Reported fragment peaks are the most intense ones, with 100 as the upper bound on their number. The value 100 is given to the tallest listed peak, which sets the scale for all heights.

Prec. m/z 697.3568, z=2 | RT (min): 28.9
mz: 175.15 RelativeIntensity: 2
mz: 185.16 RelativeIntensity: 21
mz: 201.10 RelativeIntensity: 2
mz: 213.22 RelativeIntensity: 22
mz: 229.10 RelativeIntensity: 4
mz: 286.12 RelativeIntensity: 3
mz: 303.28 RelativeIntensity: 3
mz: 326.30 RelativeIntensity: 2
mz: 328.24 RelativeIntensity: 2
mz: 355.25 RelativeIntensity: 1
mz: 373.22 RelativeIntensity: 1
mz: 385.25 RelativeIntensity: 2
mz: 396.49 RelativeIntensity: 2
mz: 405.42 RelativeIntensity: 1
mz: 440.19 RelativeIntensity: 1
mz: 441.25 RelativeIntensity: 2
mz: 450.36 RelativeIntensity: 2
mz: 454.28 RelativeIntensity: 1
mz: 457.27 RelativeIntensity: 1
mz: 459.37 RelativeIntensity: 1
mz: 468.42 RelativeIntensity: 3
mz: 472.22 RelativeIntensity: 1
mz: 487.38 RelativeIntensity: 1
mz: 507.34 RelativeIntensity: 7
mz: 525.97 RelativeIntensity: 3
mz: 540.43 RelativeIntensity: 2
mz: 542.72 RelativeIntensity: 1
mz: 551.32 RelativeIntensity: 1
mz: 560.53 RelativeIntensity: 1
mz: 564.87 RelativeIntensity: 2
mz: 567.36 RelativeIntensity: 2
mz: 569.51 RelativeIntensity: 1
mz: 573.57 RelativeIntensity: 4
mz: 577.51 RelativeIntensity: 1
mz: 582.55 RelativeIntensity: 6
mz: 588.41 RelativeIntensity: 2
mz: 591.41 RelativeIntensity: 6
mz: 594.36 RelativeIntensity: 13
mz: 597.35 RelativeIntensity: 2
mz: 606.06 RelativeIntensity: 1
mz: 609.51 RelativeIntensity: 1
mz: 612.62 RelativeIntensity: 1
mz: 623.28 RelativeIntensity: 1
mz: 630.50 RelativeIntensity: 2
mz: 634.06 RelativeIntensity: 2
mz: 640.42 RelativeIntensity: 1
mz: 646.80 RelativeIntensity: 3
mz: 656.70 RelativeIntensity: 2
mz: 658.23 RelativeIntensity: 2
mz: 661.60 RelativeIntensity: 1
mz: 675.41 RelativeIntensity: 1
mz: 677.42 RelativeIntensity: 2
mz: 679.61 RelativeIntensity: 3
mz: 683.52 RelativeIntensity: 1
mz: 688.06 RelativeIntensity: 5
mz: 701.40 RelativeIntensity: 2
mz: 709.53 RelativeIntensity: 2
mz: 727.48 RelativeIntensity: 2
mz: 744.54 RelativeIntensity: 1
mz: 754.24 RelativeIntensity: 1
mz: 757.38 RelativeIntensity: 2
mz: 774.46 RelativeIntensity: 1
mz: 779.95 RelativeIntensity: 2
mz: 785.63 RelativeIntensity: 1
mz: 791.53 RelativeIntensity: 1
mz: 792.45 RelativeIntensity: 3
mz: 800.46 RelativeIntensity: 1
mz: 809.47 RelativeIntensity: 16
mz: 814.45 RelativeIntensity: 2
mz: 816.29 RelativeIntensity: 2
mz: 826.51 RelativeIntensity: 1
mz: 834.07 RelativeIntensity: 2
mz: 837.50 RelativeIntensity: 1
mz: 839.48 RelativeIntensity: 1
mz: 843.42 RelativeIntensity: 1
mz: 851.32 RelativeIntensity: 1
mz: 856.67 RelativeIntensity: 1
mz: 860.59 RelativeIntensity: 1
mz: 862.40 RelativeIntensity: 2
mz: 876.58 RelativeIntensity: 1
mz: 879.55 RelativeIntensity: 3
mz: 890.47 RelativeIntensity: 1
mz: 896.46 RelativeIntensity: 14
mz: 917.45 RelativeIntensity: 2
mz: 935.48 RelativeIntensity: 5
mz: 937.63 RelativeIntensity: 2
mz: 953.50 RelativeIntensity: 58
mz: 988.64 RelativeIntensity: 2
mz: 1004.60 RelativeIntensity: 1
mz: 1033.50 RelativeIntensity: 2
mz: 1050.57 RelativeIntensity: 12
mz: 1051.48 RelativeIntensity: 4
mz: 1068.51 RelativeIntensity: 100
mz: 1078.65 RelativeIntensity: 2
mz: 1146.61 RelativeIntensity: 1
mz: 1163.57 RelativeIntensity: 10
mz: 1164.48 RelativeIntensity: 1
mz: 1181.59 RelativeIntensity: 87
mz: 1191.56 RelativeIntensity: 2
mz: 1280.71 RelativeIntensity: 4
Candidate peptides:
1. LVIDGSNTSGFQR, 99%
Calculated monoisotopic mass: 1392.6997 Da | Precursor mass error: -0.5 ppm | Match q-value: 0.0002 | Precursor neutral mass: 1392.699 Da | Stretches of unproven order: N7-T8
Fragment assignments:
y1 175.15
a2 185.16
b2 213.22
y2-NH3 286.12
y2 303.28
b4 441.25
y3 450.36
y4 507.34
b6-H2O 567.36
y11 2+ 591.41
y5 594.36
y6-H2O 677.42
y7-NH3 792.45
y7 809.47
y8-NH3 879.55
y8 896.46
y9-H2O 935.48
y9 953.50
y10-H2O 1050.57
y10 1068.51
y11-H2O 1163.57
y11-H2O isotope 1164.48
y11 1181.59
a12 1191.56
y12 1280.71

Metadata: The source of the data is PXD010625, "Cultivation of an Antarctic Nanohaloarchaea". Conditions of this sample: run type: fraction series; organism: Candidatus Nanohaloarchaeum antarcticus with Halorubrum lacusprofundi (enrichment co-culture); material: cells (whole cell protein extract); extract: SDS-PAGE gel slice, in-gel trypsin digest; fraction: gel slice 95-175 kDa. Protein cleavage by trypsin. Acquisition was done on Orbitrap Fusion Lumos. Fragments were measured at unit resolution, so match them within 0.5 m/z.